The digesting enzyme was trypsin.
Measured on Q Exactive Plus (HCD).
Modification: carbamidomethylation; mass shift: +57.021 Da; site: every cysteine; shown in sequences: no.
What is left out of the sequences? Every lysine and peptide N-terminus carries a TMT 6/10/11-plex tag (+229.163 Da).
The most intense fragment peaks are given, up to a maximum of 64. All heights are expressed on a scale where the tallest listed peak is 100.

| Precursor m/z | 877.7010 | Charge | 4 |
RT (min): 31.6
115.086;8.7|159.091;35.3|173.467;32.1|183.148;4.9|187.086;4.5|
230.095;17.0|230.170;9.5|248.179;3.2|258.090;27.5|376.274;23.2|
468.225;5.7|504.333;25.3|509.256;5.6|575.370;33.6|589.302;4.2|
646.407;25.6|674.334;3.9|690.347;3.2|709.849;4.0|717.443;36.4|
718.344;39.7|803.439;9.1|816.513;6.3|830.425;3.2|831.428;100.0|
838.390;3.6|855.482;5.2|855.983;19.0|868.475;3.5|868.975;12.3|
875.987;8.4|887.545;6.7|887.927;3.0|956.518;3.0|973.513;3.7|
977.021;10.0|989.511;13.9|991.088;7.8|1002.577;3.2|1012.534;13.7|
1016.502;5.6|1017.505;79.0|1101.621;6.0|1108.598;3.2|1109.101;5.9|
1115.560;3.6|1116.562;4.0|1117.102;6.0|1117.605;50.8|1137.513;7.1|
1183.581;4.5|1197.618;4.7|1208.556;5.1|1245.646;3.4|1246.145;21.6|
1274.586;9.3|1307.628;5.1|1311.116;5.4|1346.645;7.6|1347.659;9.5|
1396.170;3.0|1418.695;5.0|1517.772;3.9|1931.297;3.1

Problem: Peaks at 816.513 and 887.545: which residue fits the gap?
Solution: Between the peaks lies a gap of 71.032, matching alanine (A), for which the residue mass is 71.037.

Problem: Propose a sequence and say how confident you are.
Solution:
* TEEELWPCPIASDKDFEDAVAAAQK - 99%

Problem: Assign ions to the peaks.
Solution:
| m/z | ion |
|---|---|
| 376.274 | y_1 |
| 504.333 | y_2 |
| 575.370 | y_3 |
| 646.407 | y_4 |
| 717.443 | y_5 |
| 816.513 | y_6 |
| 887.545 | y_7 |
| 1002.577 | y_8 |
| 875.987 | y_12^2 |
| 977.021 | y_14^2 |
| 1012.534 | y_15^2 |
| 1117.605 | y_17^2 |
| 1197.618 | y_18^2 |
| 1246.145 | y_19^2 |
| 589.302 | b_3 |
| 718.344 | b_4 |
| 831.428 | b_5 |
| 1017.505 | b_6 |
| 1274.586 | b_8 |
| 1115.560 | b_15^2 |
| 1311.116 | b_18^2 |
| 1346.645 | b_19^2 |
| 1396.170 | b_20^2 |
| 1108.598 | y_17-H2O^2 |
| 690.347 | a_4 |
| 989.511 | a_6 |
| 230.095 | internal-PC-CO |
| 258.090 | internal-PC |
| 468.225 | internal-PCPI |
| 159.091 | imm. W |
| 230.170 | intact tag |
| 1109.101 | y_17-H2O^2 M+1 |

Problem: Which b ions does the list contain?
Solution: b3, b4, b5, b6, b8, b15, b18, b19 and b20.